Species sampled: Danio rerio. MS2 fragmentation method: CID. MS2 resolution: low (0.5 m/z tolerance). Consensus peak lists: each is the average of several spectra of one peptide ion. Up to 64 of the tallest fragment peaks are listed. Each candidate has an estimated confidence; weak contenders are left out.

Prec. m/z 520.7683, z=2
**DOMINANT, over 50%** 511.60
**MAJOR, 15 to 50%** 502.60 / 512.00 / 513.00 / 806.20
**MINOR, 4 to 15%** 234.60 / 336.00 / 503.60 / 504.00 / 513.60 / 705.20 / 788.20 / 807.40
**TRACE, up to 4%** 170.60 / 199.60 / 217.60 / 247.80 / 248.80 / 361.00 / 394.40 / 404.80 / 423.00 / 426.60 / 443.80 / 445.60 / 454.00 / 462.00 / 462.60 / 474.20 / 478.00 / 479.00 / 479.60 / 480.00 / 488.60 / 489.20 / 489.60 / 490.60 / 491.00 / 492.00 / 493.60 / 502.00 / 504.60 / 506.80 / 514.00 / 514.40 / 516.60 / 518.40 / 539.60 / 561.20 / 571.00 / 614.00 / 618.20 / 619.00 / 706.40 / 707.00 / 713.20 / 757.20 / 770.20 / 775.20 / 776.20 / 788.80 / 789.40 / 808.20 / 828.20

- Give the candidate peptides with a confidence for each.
  SM[Oxidation]TSGSIITK
Assignment confidence: very strong

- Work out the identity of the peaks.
  474.20 → y4
561.20 → y5
618.20 → y6
705.20 → y7
806.20 → y8
336.00 → b3
480.00 → b5
788.20 → y8-H2O
462.00 → b5-H2O
775.20 → b8-H2O
776.20 → b8-NH3
511.60 → p-H2O^2